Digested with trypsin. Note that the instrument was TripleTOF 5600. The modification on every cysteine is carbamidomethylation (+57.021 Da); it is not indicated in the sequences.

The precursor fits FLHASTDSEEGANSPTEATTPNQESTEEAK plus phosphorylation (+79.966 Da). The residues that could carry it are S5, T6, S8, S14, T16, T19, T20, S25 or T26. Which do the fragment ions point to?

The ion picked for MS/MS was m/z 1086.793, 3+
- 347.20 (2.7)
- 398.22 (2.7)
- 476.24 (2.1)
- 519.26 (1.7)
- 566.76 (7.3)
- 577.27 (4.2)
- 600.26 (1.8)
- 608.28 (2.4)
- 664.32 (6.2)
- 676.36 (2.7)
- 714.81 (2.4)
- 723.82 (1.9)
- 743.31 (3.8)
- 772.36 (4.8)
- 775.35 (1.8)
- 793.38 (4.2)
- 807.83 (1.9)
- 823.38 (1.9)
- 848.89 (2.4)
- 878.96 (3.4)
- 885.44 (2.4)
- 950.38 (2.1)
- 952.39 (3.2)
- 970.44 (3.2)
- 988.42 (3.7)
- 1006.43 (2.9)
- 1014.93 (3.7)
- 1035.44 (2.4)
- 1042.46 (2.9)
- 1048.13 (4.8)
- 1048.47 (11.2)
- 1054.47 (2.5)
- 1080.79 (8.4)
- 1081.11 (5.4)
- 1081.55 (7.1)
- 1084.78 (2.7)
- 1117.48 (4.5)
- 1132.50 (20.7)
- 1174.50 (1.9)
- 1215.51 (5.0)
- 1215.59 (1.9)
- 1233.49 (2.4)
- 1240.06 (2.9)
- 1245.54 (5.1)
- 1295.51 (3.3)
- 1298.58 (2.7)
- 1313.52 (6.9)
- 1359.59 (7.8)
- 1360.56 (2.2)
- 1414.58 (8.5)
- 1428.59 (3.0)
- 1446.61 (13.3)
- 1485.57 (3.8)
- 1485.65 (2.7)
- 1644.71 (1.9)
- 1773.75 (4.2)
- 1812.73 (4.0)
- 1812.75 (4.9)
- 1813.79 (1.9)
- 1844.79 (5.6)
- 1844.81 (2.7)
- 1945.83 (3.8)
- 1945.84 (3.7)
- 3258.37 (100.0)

The site that agrees with y11 at 1313.52 and b19 at 1945.84 is T20 and not T19. T20 accounts for y11 at 1313.52, y12 at 1414.58 and b18 at 1844.79, which T16 cannot do. The signal assigned to y10(2+) at 566.76, y6 at 664.32 and y10 at 1132.50 is compatible with T20 and not with S25. The modified residue is T20: FLHASTDSEEGANSPTEATT[+79.9663]PNQESTEEAK.

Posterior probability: 99%
Peak labels: [(347.20, "y3"), (476.24, "y4"), (664.32, "y6"), (1035.44, "y9"), (1132.50, "y10"), (566.76, "y10(2+)"), (1313.52, "y11"), (1414.58, "y12"), (743.31, "y13(2+)"), (807.83, "y14(2+)"), (1812.75, "y16"), (398.22, "b3"), (772.36, "b7"), (988.42, "b9"), (1117.48, "b10"), (1174.50, "b11"), (1245.54, "b12"), (1359.59, "b13"), (1446.61, "b14"), (723.82, "b14(2+)"), (1644.71, "b16"), (1773.75, "b17"), (1844.79, "b18"), (1945.84, "b19"), (1233.49, "b23(2+)"), (775.35, "y7-H2O"), (1295.51, "y11-H2O"), (608.28, "y11-H3PO4(2+)"), (970.44, "b9-H2O"), (1428.59, "b14-H2O"), (714.81, "b14-H2O(2+)"), (1014.93, "b20-H3PO4(2+)"), (1080.79, "precursor-H2O(3+)"), (1081.11, "precursor-NH3(3+)"), (3258.37, "precursor")]